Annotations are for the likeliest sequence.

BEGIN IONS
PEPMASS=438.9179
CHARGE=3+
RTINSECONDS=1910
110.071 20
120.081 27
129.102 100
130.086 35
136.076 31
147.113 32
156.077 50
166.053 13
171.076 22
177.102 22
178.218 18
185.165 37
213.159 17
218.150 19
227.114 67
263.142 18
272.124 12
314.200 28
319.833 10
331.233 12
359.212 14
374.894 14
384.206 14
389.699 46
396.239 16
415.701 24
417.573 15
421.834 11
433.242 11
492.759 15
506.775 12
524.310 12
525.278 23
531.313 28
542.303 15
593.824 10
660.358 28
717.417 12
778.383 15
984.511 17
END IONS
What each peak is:
147.11  y1 +K
218.15  y2 +A
331.23  y3 +L
531.31  y5 +AE
660.36  y6 +E
593.82  y10^2
542.30  b4
984.51  b8
492.76  b8^2
129.10  y1-H2O
130.09  y1-NH3
396.24  b3-NH3
525.28  b4-NH3
263.14  b4-NH3^2
384.21  b6-NH3^2
433.24  precursor-NH3^3
Top candidate: KRQELEAELAK
Estimated probability: 99%
Other possibilities: none
Modifications: none; Precursor error: +1.2 ppm; Matched intensity: 42%; Bonds covered: 7 of 10; From protein: Plectin (PLEC, Q15149); Species: Homo sapiens; Residues the ladder does not order: R2-E4, A7-E8

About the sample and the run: Sample: Homo sapiens. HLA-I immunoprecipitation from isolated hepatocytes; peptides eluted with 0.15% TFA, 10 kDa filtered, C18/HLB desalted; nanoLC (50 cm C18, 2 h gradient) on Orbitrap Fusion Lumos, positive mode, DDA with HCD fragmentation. Sample conditions: extract: HLA-I bound peptides (immunoprecipitation). No protease was used to prepare these peptides. Peptides were fragmented with HCD and the spectra were recorded on Orbitrap Fusion Lumos.